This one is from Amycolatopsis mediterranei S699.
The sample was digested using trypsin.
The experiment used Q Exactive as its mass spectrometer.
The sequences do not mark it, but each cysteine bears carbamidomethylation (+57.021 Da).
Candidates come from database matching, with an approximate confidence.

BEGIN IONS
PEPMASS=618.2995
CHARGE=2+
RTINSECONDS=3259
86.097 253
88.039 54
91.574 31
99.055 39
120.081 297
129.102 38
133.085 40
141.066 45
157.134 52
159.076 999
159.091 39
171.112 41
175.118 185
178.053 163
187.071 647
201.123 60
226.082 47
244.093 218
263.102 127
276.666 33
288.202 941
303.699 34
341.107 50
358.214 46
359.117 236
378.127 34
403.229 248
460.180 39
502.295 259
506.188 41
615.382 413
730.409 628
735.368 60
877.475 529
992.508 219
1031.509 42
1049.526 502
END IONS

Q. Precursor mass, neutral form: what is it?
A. It is 1234.584 Da, since (m/z − 1.00728) × 2 gives that value.

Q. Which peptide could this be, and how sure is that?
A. DAGDFDLVDLR, high, 99%

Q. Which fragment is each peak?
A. 175.118 y1 +R, 288.202 y2 +L, 403.229 y3 +D, 502.295 y4 +V, 615.382 y5 +L, 730.409 y6 +D, 877.475 y7 +F, 992.508 y8 +D, 1049.526 y9 +G, 187.071 b2 +DA, 244.093 b3 +G, 359.117 b4 +D, 506.188 b5 +F, 1031.509 y9-H2O, 226.082 b3-H2O, 341.107 b4-H2O, 88.039 a1, 159.076 a2, 263.102 internal DF, 378.127 internal DFD, 86.097 imm(L/I), 120.081 imm(F)

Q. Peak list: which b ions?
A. b2, b3, b4 and b5.

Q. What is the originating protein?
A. Immunity protein 7 (RAM_00645, A0A9R0U5I0), residues 36 to 46.

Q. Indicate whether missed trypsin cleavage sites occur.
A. Count: 0.

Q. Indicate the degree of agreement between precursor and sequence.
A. Expected m/z 618.2988; deviation +1.2 ppm.